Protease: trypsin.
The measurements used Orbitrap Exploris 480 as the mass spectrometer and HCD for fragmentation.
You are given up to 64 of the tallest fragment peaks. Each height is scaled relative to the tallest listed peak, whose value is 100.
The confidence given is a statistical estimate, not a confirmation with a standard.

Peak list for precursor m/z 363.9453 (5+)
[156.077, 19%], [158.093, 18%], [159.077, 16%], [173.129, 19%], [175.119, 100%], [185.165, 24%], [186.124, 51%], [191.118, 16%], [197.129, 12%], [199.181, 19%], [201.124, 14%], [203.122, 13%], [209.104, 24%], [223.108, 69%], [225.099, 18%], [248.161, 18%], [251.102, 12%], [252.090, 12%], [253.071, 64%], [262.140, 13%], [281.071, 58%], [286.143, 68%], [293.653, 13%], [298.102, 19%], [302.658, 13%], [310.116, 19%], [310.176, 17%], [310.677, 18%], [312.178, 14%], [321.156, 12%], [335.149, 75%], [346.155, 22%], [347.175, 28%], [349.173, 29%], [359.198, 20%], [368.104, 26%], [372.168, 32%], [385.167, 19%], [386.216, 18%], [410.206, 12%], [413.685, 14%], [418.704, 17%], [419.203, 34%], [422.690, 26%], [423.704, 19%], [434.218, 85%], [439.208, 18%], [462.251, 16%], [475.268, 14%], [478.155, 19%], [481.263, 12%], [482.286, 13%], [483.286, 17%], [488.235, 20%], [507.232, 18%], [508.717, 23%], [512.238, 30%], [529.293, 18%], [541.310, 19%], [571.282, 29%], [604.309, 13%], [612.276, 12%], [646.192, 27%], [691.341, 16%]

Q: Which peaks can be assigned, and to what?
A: 175.119 y1; 335.149 y2; 434.218 y3; 571.282 y4; 286.143 y4^2; 372.168 y6^2; 422.690 y7^2; 508.717 y9^2; 385.167 y10^3; 298.102 b2; 158.093 y1-NH3; 413.685 y7-H2O^2; 310.116 internal-DHG

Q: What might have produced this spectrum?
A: C[Carbamidomethyl]HSYDHGDTGDHVC[Carbamidomethyl]R
Estimated confidence: 0.99
Close rivals: none in contention

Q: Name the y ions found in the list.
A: y1, y2, y3, y4, y6, y7, y9 and y10.